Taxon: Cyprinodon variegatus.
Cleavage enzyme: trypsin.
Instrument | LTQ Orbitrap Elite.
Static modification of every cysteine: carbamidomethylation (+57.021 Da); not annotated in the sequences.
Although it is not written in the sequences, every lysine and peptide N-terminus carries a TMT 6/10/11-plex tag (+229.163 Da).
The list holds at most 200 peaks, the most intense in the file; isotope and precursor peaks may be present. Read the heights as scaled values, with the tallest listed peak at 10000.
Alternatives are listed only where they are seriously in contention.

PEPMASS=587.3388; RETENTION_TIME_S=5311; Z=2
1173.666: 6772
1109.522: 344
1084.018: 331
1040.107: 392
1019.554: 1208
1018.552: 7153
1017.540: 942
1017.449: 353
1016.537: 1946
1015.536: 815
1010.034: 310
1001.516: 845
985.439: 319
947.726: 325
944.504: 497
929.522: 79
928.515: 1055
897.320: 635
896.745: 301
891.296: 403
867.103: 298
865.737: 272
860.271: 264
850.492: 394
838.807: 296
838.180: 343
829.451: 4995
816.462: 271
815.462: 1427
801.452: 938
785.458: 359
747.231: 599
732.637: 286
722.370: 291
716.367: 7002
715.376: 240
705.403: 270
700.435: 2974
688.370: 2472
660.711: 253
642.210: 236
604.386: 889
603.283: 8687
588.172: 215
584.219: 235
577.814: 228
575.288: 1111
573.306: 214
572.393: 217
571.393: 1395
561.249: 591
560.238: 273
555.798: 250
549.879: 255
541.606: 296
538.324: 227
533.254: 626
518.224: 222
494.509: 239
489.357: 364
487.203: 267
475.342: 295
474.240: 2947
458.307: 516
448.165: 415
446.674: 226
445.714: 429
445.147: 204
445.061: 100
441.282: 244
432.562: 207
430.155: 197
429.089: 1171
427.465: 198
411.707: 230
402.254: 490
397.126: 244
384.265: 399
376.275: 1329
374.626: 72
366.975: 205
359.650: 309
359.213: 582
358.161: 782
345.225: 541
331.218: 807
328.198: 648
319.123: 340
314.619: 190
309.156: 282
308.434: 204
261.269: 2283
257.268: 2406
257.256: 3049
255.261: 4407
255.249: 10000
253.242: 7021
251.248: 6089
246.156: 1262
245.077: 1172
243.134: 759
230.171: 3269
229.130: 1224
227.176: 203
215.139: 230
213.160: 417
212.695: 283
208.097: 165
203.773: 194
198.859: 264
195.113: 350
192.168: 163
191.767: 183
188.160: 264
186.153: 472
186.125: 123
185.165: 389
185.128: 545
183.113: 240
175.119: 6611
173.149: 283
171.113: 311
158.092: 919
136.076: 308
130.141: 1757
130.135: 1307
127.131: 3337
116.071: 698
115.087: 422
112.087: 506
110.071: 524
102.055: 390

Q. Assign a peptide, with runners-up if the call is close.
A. EDEILVAR
P(correct): 99%

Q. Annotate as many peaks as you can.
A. 175.12 y1+, 246.16 y2+, 345.23 y3+, 458.31 y4+, 571.39 y5+, 700.44 y6+, 815.46 y7+, 359.21 b1+, 474.24 b2+, 603.28 b3+, 716.37 b4+, 829.45 b5+, 928.52 b6+, 158.09 y1-NH3+, 229.13 y2-NH3+, 328.20 y3-NH3+, 441.28 y4-NH3+, 331.22 a1+, 575.29 a3+, 688.37 a4+, 801.45 a5+, 1173.67 precursor+, 358.16 int. DEI, 102.06 imm(E), 112.09 imm(R-NH3), 230.17 intact tag, 127.13 reporter, 130.14 reporter, 130.14 reporter, 572.39 y5+ isotope, 816.46 y7+ isotope, 929.52 b6+ isotope

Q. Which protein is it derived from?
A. Chromobox homolog 5 (HP1 alpha homolog, Drosophila) (A0A3Q2CXC6), residues 119 to 126 (other genes whose proteins hold it: 1).

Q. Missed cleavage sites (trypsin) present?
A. It has none.